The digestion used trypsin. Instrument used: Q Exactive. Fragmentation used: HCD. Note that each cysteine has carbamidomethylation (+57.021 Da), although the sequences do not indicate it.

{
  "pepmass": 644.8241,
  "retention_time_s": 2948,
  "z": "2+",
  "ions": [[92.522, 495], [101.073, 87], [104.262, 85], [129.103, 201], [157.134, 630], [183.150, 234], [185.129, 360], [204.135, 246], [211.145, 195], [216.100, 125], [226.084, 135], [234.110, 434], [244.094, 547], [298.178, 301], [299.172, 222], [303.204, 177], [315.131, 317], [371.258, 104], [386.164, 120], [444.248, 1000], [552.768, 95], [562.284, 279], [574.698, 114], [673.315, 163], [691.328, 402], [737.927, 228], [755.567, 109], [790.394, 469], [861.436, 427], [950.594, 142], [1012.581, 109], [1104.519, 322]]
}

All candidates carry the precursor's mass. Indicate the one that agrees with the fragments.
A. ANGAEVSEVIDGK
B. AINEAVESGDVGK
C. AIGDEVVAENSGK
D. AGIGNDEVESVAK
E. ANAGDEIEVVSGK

B, i.e. AINEAVESGDVGK.

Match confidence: confident
Peak labels: y2 +GK (204.135), y3 +V (303.204), y6 +SGD (562.284), y7 +E (691.328), y8 +V (790.394), y9 +A (861.436), y11 +NE (1104.519), y11 2+ (552.768), b2 +AI (185.129), b3 +N (299.172), y1-H2O (129.103), y7-H2O (673.315), a2 (157.134), internal NE-CO (216.100), internal NE-H2O (226.084), internal NE (244.094), internal NEA (315.131)